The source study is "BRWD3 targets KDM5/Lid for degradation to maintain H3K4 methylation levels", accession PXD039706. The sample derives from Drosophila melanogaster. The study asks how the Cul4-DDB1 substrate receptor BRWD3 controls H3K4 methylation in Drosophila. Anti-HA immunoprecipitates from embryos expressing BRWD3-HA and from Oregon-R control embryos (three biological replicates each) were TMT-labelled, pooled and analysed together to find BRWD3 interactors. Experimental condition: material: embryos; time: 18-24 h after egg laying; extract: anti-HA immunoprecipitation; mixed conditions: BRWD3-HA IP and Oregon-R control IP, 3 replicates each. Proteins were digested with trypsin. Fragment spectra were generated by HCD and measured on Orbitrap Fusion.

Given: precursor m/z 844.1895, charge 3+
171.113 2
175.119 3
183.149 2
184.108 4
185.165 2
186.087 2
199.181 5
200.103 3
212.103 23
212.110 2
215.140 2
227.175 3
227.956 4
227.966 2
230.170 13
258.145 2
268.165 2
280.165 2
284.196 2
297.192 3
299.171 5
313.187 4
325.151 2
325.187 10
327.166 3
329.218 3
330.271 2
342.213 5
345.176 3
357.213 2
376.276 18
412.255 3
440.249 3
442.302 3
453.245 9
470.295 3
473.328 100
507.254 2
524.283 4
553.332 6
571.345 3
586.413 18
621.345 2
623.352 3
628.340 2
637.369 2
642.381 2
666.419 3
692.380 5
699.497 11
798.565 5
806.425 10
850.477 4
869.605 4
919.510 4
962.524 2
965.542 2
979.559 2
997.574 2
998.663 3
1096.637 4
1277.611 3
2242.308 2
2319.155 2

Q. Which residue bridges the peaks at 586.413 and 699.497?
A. A gap of 113.084 fits leucine or isoleucine (L/I), residue mass 113.084.

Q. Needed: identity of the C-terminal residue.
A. It is lysine (K).

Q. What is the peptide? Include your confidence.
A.
1) LLSGVTIAQGGVLPNIQAVLLPK(tmt) (confidence 99%)

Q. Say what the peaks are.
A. 376.276 y1, 473.328 y2, 586.413 y3, 699.497 y4, 798.565 y5, 869.605 y6, 227.175 b2, 470.295 b5, 571.345 b6, 997.574 b11, 1096.637 b12, 553.332 b6-H2O, 666.419 b7-H2O, 979.559 b11-H2O, 199.181 a2, 442.302 a5, 171.113 internal AV, 184.108 internal PN-CO, 186.087 internal QG, 200.103 internal AQ, 212.103 internal PN, 215.140 internal TI, 258.145 internal LSG, 284.196 internal AVL, 299.171 internal QAV, 313.187 internal IAQ, 325.187 internal LPN, 345.176 internal SGVT, 357.213 internal LSGV, 412.255 internal IQAV, 453.245 internal PNIQ, 524.283 internal PNIQA, 623.352 internal PNIQAV, 230.170 intact tag

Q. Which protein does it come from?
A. Histone H2A (His2A, P84051), residues 96 to 118 (not unique: other genes encoding it, 1).

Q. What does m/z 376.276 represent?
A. At m/z 376.276 the ion is y1, which denotes the last residue (K), charge 1+.